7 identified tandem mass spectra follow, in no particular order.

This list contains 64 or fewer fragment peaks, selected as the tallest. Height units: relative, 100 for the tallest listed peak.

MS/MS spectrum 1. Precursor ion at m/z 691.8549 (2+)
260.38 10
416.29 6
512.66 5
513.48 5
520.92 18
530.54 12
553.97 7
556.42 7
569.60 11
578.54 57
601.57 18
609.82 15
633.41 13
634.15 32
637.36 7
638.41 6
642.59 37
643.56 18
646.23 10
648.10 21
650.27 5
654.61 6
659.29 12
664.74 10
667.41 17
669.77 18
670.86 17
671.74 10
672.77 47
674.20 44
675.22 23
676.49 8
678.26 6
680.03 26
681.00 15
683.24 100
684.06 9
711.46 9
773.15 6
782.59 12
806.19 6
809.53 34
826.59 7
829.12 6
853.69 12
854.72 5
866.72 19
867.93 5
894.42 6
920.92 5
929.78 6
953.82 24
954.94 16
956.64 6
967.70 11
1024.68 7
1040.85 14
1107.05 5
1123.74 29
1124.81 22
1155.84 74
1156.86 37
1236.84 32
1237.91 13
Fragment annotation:
| m/z | ion |
|---|---|
| 260.38 | y(2) |
| 530.54 | y(5) |
| 601.57 | y(6) |
| 672.77 | y(7) |
| 809.53 | y(8) |
| 866.72 | y(9) |
| 953.82 | y(10) |
| 1040.85 | y(11) |
| 520.92 | y(11)++ |
| 1155.84 | y(12) |
| 578.54 | y(12)++ |
| 642.59 | y(13)++ |
| 711.46 | b(7) |
| 782.59 | b(8) |
| 853.69 | b(9) |
| 967.70 | b(10) |
| 1024.68 | b(11) |
| 1123.74 | b(12) |
| 1236.84 | b(13) |
| 513.48 | y(5)-NH3 |
| 654.61 | y(7)-H2O |
| 556.42 | b(6)-H2O |
| 683.24 | precursor-H2O++ |
| 854.72 | b(9) 13C |
| 954.94 | y(10) 13C |
| 1124.81 | b(12) 13C |
| 1156.86 | y(12) 13C |
| 1237.91 | b(13) 13C |
Interpretation: VQDSSGHAANGVLK
Confidence: 99%
Modifications: none | Precursor mass error: +0.2 ppm | Share of listed intensity explained: 62% | Cleavages seen: 13 of 13 | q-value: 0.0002

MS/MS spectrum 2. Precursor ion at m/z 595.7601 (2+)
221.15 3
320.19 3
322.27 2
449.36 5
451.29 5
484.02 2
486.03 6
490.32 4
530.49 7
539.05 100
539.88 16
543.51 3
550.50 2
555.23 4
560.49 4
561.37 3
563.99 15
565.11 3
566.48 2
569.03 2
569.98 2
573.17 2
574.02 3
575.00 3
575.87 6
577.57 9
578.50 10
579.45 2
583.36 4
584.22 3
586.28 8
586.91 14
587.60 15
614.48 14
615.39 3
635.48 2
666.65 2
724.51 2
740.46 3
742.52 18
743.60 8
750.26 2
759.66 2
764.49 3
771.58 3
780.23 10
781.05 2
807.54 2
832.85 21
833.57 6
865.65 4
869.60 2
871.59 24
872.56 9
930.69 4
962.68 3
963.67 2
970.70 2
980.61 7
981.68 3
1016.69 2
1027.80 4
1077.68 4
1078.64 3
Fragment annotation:
| m/z | ion |
|---|---|
| 322.27 | y(2) |
| 451.29 | y(3) |
| 614.48 | y(4) |
| 742.52 | y(5) |
| 871.59 | y(6) |
| 970.70 | y(7) |
| 486.03 | y(7)++ |
| 449.36 | b(4) |
| 577.57 | b(5) |
| 740.46 | b(6) |
| 869.60 | b(7) |
| 1016.69 | b(8) |
| 724.51 | y(5)-H2O |
| 560.49 | b(5)-NH3 |
| 586.91 | precursor-H2O++ |
| 615.39 | y(4) 13C |
| 743.60 | y(5) 13C |
| 872.56 | y(6) 13C |
Interpretation: YGVEQYEM(ox)R
Confidence: 99%
Modifications: oxidation on M8 | Precursor mass error: -1.4 ppm | Share of listed intensity explained: 30% | Cleavages seen: 7 of 8 | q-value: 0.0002

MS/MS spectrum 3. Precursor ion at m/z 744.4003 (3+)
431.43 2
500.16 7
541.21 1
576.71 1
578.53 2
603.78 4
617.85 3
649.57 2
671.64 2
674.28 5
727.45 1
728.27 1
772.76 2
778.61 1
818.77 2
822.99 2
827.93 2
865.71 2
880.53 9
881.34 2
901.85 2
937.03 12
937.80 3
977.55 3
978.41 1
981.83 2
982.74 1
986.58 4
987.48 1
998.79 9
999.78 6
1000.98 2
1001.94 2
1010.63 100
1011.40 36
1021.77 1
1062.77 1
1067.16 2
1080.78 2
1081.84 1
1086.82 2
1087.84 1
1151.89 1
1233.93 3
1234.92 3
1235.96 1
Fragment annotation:
| m/z | ion |
|---|---|
| 998.79 | y(8) |
| 500.16 | y(8)++ |
| 1233.93 | b(10) |
| 986.58 | b(16)++ |
| 999.78 | y(8) 13C |
| 1234.92 | b(10) 13C |
Interpretation: VIFIDTFHLFPETYTFLK
Confidence: 90%
Modifications: none | Precursor mass error: +3.4 ppm | Share of listed intensity explained: 12% | Cleavages seen: 2 of 17 | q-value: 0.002

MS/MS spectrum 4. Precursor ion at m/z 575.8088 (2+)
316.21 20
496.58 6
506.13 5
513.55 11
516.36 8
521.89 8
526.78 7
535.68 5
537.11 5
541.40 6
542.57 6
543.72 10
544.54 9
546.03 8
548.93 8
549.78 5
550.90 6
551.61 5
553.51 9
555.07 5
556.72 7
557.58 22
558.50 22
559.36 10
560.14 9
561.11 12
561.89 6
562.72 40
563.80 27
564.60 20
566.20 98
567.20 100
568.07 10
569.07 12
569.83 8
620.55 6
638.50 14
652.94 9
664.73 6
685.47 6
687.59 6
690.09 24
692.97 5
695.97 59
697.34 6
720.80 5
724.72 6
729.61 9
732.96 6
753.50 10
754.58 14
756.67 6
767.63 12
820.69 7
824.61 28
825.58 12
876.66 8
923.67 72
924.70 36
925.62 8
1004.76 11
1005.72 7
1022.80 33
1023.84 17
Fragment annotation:
| m/z | ion |
|---|---|
| 551.61 | y(4) |
| 638.50 | y(5) |
| 753.50 | y(6) |
| 824.61 | y(7) |
| 923.67 | y(8) |
| 1022.80 | y(9) |
| 513.55 | b(5) |
| 729.61 | b(7) |
| 876.66 | b(8) |
| 1004.76 | b(9) |
| 620.55 | y(5)-H2O |
| 496.58 | b(5)-NH3 |
| 567.20 | precursor-H2O++ |
| 825.58 | y(7) 13C |
| 924.70 | y(8) 13C |
| 1023.84 | y(9) 13C |
Interpretation: KVVADSEFQK
Confidence: 99%
Modifications: none | Precursor mass error: +0.1 ppm | Share of listed intensity explained: 38% | Cleavages seen: 9 of 9 | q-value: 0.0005

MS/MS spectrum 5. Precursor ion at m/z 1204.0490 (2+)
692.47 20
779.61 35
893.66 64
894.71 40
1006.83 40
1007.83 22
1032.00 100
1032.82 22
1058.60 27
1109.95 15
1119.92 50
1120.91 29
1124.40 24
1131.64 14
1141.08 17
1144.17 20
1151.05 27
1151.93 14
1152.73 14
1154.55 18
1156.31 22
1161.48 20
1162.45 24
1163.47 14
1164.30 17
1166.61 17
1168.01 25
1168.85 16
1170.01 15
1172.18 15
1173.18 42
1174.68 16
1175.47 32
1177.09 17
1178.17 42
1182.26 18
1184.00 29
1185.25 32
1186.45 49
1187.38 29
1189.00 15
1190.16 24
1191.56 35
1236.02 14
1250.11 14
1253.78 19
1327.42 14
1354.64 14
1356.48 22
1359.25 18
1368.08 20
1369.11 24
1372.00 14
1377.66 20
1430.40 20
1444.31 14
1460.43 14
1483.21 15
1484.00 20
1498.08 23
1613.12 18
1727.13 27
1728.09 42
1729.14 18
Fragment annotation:
| m/z | ion |
|---|---|
| 692.47 | y(6) |
| 779.61 | y(7) |
| 893.66 | y(8) |
| 1006.83 | y(9) |
| 1119.92 | y(10) |
| 1368.08 | y(12) |
| 1483.21 | y(13) |
| 1727.13 | y(15) |
| 894.71 | y(8) 13C |
| 1007.83 | y(9) 13C |
| 1120.91 | y(10) 13C |
Interpretation: EYSSTIDEDTM(ox)LLNSSELSTR
Confidence: 90%
Modifications: oxidation on M11 | Precursor mass error: +3.7 ppm | Share of listed intensity explained: 23% | Cleavages seen: 8 of 20 | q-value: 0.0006

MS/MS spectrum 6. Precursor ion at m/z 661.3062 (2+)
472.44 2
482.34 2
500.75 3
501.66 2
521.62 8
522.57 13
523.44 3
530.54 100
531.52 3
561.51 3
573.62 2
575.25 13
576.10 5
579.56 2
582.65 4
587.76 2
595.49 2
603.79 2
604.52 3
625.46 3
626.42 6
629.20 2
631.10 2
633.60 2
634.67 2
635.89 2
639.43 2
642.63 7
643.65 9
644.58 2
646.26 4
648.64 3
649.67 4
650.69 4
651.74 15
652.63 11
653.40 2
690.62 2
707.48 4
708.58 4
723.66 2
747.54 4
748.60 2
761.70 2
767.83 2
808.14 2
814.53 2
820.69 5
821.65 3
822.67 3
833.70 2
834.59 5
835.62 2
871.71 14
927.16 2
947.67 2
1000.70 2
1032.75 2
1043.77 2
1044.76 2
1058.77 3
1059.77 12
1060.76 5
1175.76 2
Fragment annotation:
| m/z | ion |
|---|---|
| 561.51 | y(4) |
| 747.54 | y(6) |
| 834.59 | y(7) |
| 1059.77 | y(9) |
| 530.54 | y(9)++ |
| 575.25 | b(5) |
| 1175.76 | b(10) |
| 521.62 | y(9)-H2O++ |
| 576.10 | b(5) 13C |
| 748.60 | y(6) 13C |
| 835.62 | y(7) 13C |
| 1060.76 | y(9) 13C |
Interpretation: FDPQSGEWEVK
Confidence: 99%
Modifications: none | Precursor mass error: -0.6 ppm | Share of listed intensity explained: 46% | Cleavages seen: 5 of 10 | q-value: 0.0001

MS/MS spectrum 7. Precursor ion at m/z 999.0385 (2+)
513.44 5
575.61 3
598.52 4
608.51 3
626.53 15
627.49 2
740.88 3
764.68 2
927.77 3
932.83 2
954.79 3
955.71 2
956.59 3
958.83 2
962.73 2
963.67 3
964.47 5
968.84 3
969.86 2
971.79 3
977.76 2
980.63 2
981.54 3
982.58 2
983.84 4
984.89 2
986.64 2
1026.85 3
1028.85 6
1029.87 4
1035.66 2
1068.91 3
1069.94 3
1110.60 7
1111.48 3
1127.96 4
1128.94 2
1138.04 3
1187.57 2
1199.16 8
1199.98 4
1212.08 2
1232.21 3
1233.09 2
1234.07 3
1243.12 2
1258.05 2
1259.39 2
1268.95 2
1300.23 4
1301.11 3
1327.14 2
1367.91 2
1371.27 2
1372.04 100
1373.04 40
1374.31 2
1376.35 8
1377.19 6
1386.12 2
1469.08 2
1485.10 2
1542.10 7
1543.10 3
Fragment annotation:
| m/z | ion |
|---|---|
| 764.68 | y(7) |
| 1026.85 | y(9) |
| 1127.96 | y(10) |
| 1372.04 | y(12) |
| 1485.10 | y(13) |
| 1542.10 | y(14) |
| 513.44 | b(6) |
| 626.53 | b(7) |
| 971.79 | b(10) |
| 1234.07 | b(12) |
| 608.51 | b(7)-H2O |
| 598.52 | a(7) |
| 627.49 | b(7) 13C |
| 1128.94 | y(10) 13C |
| 1373.04 | y(12) 13C |
| 1543.10 | y(14) 13C |
Interpretation: AIEAAGIPFTYVITNAFAK
Confidence: 90%
Modifications: none | Precursor mass error: -2.3 ppm | Share of listed intensity explained: 57% | Cleavages seen: 6 of 18 | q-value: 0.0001

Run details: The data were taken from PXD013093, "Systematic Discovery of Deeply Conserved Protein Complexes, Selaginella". The sample was prepared from Selaginella moellendorffii. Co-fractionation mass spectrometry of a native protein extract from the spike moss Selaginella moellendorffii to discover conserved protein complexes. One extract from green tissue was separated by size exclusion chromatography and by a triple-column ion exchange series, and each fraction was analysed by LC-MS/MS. The peptides result from digestion with trypsin. The peptides were measured on Orbitrap Fusion Lumos. Fragment m/z values are accurate only to about 0.5.